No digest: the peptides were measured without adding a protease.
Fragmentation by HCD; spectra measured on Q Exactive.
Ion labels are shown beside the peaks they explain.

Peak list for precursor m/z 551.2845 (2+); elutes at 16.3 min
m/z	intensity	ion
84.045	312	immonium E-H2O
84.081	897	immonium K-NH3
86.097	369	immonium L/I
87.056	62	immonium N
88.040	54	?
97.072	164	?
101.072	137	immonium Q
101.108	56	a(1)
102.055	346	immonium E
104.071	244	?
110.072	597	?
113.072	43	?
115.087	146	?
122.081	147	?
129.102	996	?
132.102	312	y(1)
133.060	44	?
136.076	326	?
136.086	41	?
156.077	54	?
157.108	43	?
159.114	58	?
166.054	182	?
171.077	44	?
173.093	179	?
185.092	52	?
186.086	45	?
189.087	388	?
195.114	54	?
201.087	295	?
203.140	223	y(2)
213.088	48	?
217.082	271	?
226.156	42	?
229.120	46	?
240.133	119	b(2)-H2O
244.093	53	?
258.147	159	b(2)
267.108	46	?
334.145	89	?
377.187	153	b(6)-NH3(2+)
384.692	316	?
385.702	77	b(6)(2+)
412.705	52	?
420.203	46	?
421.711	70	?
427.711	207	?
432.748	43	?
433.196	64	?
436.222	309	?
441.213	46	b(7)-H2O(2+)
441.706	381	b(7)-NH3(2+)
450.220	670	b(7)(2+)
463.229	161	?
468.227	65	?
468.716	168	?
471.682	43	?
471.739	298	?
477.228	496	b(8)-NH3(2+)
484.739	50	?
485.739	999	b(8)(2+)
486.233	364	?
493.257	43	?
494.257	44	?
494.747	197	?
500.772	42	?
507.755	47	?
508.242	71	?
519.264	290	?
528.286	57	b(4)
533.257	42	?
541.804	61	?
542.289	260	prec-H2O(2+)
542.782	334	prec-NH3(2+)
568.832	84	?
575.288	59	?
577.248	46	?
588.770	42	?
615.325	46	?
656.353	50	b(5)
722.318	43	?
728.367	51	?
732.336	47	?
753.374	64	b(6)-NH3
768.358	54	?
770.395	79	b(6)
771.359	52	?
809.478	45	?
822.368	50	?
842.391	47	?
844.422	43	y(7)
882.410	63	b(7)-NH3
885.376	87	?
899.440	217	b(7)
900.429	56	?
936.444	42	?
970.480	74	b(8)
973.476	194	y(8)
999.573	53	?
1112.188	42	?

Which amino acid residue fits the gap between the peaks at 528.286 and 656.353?
That is a gap of 128.067, so it matches glutamine (Q) (residue mass 128.059).

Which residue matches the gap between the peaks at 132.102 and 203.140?
Difference 71.038, in line with alanine (A) (residue mass 71.037).

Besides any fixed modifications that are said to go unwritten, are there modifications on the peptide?
No modification to report.

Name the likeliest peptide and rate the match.
KERNQNEAL
Chance of being right: 99%

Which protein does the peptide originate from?
Tetratricopeptide repeat protein 4 (TTC4, O95801), residues 214 to 222.

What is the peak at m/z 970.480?
The ion at m/z 970.480 is b(8), corresponding to the first 8 residues (KERNQNEA), charge 1+.